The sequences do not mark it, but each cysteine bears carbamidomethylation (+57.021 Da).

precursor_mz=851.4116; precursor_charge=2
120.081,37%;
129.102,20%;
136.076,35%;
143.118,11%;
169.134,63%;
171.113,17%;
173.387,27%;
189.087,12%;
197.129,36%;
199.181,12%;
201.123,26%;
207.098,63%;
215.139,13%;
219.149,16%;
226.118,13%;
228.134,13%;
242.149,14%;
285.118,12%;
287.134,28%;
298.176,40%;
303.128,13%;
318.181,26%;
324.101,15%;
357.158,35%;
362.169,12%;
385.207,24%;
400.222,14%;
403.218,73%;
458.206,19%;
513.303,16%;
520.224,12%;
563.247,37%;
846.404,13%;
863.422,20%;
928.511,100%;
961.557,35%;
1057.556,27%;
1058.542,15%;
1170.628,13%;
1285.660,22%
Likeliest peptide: SSQLGYNLLYCPVTS
P(correct): 0.90
Calculated monoisotopic mass: 1700.8080 Da
Intensity explained: 38%
Backbone bonds with an ion: 5 of 14
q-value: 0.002
Measured neutral mass: 1700.809 Da
Termini: one end was not made by the enzyme
Residues whose order the peaks leave open: S1-Q3, L4-L8, L9-Y10, P12-V13, T14-S15
What each peak is:
120.081,37% unknown;
129.102,20% unknown;
136.076,35% imm. Y;
143.118,11% unknown;
169.134,63% unknown;
171.113,17% unknown;
173.387,27% unknown;
189.087,12% y2-H2O;
197.129,36% unknown;
199.181,12% unknown;
201.123,26% unknown;
207.098,63% y2;
215.139,13% unknown;
219.149,16% unknown;
226.118,13% unknown;
228.134,13% unknown;
242.149,14% unknown;
285.118,12% b3-H2O;
287.134,28% unknown;
298.176,40% internal PVT;
303.128,13% b3;
318.181,26% unknown;
324.101,15% unknown;
357.158,35% internal CPV;
362.169,12% unknown;
385.207,24% y4-H2O;
400.222,14% unknown;
403.218,73% y4;
458.206,19% internal CPVT;
513.303,16% unknown;
520.224,12% internal YCPV;
563.247,37% y5;
846.404,13% unknown;
863.422,20% b8;
928.511,100% unknown;
961.557,35% unknown;
1057.556,27% unknown;
1058.542,15% unknown;
1170.628,13% unknown;
1285.660,22% unknown

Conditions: Digestion was done with trypsin. Fragmentation by HCD; spectra measured on Orbitrap Fusion.